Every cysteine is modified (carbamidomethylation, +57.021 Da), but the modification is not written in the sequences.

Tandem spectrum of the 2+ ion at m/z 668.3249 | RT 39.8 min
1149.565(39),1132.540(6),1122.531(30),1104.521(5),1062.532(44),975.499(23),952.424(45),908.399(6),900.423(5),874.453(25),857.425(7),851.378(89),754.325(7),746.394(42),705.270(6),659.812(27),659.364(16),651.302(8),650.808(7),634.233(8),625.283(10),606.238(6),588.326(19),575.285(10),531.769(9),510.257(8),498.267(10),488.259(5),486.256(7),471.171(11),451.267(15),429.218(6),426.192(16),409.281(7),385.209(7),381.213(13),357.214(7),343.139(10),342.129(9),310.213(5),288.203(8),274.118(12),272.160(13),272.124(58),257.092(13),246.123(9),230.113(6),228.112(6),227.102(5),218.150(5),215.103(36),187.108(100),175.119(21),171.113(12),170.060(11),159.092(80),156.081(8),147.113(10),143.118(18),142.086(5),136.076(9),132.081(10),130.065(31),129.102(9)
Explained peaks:
imm(Y) 136.076
imm(W) 159.092
y1 175.119
a2 246.123
b2 274.118
y2 288.203
b3-H2O 343.139
y7-NH3^2+ 429.218
y3 451.267
y8^2+ 488.259
y9^2+ 531.769
y10^2+ 575.285
y4 588.326
y5 659.364
precursor-NH3^2+ 659.812
y6 746.394
y7-NH3 857.425
y7 874.453
y8 975.499
y9 1062.532
y10-NH3 1132.540
y10 1149.565
Proposed peptide: WSSTQSAHYLR, probability 0.99
Modifications: none
Monoisotopic mass: 1334.6367 Da
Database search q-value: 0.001
Measured neutral mass: 1334.635 Da
Order taken from the database: none

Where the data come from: Sample details: organism: Metallosphaera javensis; material: whole cells; treatment: none (host monoculture). The protein sample was treated with trypsin for digestion. Acquisition: HCD on Orbitrap Exploris 480.